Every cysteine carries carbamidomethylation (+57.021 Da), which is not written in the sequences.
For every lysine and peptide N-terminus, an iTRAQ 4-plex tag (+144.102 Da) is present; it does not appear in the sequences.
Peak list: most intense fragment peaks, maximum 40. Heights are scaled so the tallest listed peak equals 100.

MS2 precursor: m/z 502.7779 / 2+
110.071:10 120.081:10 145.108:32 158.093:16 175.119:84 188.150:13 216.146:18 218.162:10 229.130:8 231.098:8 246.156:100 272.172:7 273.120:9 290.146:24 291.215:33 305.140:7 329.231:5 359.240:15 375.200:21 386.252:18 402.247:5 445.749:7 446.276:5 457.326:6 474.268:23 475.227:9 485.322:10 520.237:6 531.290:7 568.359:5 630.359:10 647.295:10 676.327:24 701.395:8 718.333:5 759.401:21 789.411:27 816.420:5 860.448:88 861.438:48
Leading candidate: TEVLGDAR
Est. probability: 0.85
Also possible: none of these (prob. 0.15)
Mods: only the fixed ones; Chemical formula: C39[13C]3H73N12[15N]O15; Mass error: -0.8 ppm; Backbone bonds with an ion: 5 of 7; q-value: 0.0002; Protein: Chaperonin containing TCP1 subunit 8-like 1 (Cct8l1, Q80YT3); Protein's organism: Mus musculus; Precursor neutral mass: 1003.541 Da; Residues the ladder does not order: L4-D6
Fragment ions:
145.108	cleaved tag
158.093	y(1)-NH3
175.119	y(1)
218.162	a(1)
229.130	y(2)-NH3
246.156	b(1)
375.200	b(2)
446.276	a(3)
474.268	b(3)
531.290	y(5)
630.359	y(6)
759.401	b(6)
Likely interfering peptide: ALGVTEDR [z=2] - y(2) 290.146, b(2) 329.231, b(3) 386.252, b(4) 485.322, y(4) 520.237, y(6) 676.327, y(7) 789.411

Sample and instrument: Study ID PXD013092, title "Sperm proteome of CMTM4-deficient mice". Species of origin: Mus musculus. Recorded for this sample: material: sperm; itraq mix: Cmtm4 knockout and wild type. Peptides were produced with trypsin as the protease. Which instrument? Q Exactive.